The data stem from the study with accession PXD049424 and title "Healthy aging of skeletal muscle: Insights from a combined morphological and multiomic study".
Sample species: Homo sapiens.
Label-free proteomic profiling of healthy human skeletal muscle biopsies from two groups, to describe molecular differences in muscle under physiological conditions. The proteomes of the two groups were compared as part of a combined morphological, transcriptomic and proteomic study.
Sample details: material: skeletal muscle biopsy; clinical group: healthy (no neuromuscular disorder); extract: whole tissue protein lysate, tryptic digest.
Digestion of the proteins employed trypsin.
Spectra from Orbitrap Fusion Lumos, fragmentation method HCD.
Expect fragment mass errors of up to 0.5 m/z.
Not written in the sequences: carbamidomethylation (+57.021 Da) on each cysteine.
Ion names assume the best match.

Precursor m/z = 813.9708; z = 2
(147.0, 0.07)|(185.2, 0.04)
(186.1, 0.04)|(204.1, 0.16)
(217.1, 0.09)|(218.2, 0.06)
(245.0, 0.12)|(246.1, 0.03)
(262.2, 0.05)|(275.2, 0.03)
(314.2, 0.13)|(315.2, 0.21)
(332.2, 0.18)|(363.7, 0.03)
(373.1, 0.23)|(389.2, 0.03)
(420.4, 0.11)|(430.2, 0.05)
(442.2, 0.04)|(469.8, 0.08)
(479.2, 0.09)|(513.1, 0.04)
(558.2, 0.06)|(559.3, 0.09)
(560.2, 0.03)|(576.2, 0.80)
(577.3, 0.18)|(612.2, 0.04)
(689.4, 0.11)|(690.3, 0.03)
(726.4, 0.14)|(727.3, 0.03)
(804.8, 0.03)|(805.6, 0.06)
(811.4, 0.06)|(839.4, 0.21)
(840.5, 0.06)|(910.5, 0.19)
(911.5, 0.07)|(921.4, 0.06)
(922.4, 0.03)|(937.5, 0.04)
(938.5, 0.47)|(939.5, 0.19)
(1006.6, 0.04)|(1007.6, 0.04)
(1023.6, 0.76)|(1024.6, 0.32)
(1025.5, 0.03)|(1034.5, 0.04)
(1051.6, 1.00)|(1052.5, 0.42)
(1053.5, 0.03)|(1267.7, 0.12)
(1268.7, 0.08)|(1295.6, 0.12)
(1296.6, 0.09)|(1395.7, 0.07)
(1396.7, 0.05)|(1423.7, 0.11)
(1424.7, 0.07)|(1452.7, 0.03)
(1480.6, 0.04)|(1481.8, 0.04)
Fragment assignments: 147.0 = y1, 204.1 = y2, 332.2 = y3, 479.2 = y4, 576.2 = y5, 689.4 = y6, 442.2 = b4, 612.2 = b6, 726.4 = b7, 839.4 = b8, 420.4 = b8^2, 938.5 = b9, 469.8 = b9^2, 1051.6 = b10, 1295.6 = b12, 1423.7 = b13, 1480.6 = b14, 314.2 = y3-H2O, 315.2 = y3-NH3, 558.2 = y5-H2O, 559.3 = y5-NH3, 921.4 = b9-NH3, 1034.5 = b10-NH3, 811.4 = a8, 910.5 = a9, 1023.6 = a10, 1267.7 = a12, 560.2 = y5-NH3 isotope, 577.3 = y5 isotope, 690.3 = y6 isotope, 727.3 = b7 isotope, 840.5 = b8 isotope, 922.4 = b9-NH3 isotope, 939.5 = b9 isotope, 1052.5 = b10 isotope, 1296.6 = b12 isotope, 1424.7 = b13 isotope, 1481.8 = b14 isotope
Match: RVGEAVNLVIPFQGK
P(correct): 99%
Other candidates: none close
PTMs: none; Chemical formula: C74H123N21O20; Calculated mass: 1625.9253 Da; Precursor mass error: +1.1 ppm; Matched intensity: 80%; Protein match: Myosin-binding protein C, slow-type (MYBPC1, Q00872)